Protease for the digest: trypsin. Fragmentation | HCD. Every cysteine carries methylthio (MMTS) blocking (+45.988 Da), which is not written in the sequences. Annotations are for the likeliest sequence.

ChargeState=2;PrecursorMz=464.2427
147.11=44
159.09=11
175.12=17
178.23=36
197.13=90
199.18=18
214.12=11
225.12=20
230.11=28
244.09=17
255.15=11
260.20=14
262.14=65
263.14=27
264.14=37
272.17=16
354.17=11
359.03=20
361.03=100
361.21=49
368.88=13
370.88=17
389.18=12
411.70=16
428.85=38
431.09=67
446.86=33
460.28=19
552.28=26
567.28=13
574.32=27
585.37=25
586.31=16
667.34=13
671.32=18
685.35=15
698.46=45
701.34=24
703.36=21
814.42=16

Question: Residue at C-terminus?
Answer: It is lysine (K).

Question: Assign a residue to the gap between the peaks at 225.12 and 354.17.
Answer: Gap 129.05: glutamate (E), residue mass 129.04.

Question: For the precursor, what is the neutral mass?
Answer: 926.471 Da, i.e. (m/z − 1.00728) × 2.

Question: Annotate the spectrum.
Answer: 147.11 is y1 +K | 262.14 is y2 +D | 361.21 is y3 +V | 460.28 is y4 +V | 574.32 is y5 +N | 703.36 is y6 +E | 225.12 is b2 +(-17.03)-QI | 354.17 is b3 +E | 567.28 is b5 +NV | 685.35 is y6-H2O | 197.13 is a2

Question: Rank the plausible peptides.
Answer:
1. (-17.03)-QIENVVDK, 0.99

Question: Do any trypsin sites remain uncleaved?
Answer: No missed sites.

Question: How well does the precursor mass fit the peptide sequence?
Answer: Computed m/z 464.2427, giving -0.1 ppm error.